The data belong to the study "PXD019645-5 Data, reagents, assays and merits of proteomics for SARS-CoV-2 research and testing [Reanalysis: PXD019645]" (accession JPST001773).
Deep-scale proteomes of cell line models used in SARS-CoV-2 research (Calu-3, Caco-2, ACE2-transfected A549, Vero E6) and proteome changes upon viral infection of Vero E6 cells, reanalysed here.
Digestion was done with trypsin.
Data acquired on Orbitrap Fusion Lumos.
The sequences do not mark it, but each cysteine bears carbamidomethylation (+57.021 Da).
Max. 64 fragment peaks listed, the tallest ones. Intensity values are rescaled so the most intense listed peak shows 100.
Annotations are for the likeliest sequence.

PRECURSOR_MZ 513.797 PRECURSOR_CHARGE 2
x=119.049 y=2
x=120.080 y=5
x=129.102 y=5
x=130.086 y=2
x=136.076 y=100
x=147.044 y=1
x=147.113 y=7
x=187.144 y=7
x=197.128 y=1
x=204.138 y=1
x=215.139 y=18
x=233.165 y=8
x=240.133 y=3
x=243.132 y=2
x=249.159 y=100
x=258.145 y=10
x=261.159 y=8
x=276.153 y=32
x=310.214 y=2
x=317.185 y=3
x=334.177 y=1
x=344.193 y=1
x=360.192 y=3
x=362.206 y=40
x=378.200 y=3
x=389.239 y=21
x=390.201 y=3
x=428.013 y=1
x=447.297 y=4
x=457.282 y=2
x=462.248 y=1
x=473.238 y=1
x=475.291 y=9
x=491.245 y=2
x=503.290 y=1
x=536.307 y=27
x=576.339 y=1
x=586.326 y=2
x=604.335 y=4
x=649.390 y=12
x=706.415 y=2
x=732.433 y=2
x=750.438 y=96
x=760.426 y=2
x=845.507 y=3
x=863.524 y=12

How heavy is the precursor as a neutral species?
It is 1025.579 Da, since (m/z − 1.00728) × 2 gives that value.

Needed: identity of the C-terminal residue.
The residue is lysine (K).

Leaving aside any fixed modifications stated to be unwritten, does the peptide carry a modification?
No.

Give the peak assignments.
147.113 is y1+, 276.153 is y2+, 389.239 is y3+, 536.307 is y4+, 649.390 is y5+, 750.438 is y6+, 863.524 is y7+, 378.200 is b3+, 129.102 is y1-H2O+, 130.086 is y1-NH3+, 258.145 is y2-H2O+, 732.433 is y6-H2O+, 845.507 is y7-H2O+, 360.192 is b3-H2O+, 249.159 is a2+, 187.144 is internal IT-CO, 197.128 is internal IT-H2O, 215.139 is internal IT, 233.165 is internal LF-CO, 243.132 is internal IE, 261.159 is internal LF, 362.206 is internal TLF, 390.201 is internal FIE, 475.291 is internal ITLF, 120.080 is Imm-F, 136.076 is Imm-Y

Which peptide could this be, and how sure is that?
YITLFIEK
Probability correct: 0.99

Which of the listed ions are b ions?
b3.

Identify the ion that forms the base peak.
The ion at m/z 249.159 is a2+, corresponding to the first 2 residues (YI), charge 1+, minus CO.

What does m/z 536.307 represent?
m/z 536.307 is due to y4+, that is, the last 4 residues (FIEK), charge 1+.

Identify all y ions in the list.
y1, y2, y3, y4, y5, y6 and y7.